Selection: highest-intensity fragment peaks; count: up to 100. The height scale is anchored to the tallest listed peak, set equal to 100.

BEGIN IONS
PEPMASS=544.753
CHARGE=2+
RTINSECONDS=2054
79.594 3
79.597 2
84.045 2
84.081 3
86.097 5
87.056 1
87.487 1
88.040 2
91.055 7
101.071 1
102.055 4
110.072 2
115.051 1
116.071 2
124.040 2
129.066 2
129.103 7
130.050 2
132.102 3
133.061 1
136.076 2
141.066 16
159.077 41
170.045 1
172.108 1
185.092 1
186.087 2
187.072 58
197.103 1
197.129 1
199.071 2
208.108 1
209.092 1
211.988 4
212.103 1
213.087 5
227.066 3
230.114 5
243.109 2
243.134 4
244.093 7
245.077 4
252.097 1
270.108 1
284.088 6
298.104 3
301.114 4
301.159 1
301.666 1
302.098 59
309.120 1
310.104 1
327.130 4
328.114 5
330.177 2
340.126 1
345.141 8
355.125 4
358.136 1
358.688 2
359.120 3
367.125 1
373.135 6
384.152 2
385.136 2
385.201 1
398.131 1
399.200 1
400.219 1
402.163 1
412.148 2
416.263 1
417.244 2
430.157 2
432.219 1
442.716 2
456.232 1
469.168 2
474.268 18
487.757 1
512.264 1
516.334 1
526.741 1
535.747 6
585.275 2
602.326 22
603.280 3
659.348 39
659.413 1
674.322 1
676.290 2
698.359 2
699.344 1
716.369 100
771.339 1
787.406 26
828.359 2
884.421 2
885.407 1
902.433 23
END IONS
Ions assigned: 84.05 imm. E-H2O; 86.10 imm. L/I; 87.06 internal-GG-CO; 88.04 imm. D; 101.07 internal-AG-CO; 102.06 imm. E; 115.05 internal-GG; 129.07 internal-AG; 132.10 y1; 159.08 a2; 186.09 internal-AGG; 187.07 b2; 227.07 internal-ED-H2O; 243.11 internal-AGGG; 243.13 y2-H2O; 244.09 internal-DAG; 245.08 internal-ED; 284.09 b3-H2O; 301.11 internal-DAGG; 301.67 y6++; 302.10 b3; 330.18 y7++; 345.14 a4; 355.13 b4-H2O; 358.69 y8++; 373.14 b4; 385.20 y9-H2O++; 400.22 y3-NH3; 402.16 a5; 412.15 b5-H2O; 417.24 y3; 430.16 b5; 442.72 y10-H2O++; 469.17 b6-H2O; 474.27 y4; 535.75 p-H2O++; 602.33 y6; 659.35 y7; 698.36 y8-H2O; 699.34 y8-NH3; 716.37 y8; 787.41 y9; 828.36 b10; 884.42 y10-H2O; 885.41 y10-NH3; 902.43 y10
Candidate: GEDAGGGAGREL
Confidence: high, 99%
Mods: none; Molecular formula: C42H69N15O19; Calculated monoisotopic mass: 1087.4894 Da; Matched intensity: 80%; Protein match: Ubiquitin domain-containing protein UBFD1 (UBFD1, O14562); Residues: 74-85; Taxon: Homo sapiens; Residues the ladder does not order: G1-E2, G7-A8

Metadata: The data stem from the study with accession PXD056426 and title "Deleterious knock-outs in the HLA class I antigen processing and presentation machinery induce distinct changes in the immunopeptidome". The sample analysed here came from Homo sapiens. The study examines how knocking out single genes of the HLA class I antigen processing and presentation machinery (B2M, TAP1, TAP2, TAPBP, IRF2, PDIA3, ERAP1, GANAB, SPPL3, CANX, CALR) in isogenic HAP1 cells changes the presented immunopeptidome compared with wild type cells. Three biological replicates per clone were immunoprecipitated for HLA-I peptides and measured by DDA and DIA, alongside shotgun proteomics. Sample conditions: strain: HAP1; material: cultured cells; extract: HLA class I immunopeptides (W6/32 immunoprecipitation). Note that the peptides were measured with no protease digestion. The mass spectrometer used was Q Exactive HF, with HCD as the fragmentation method.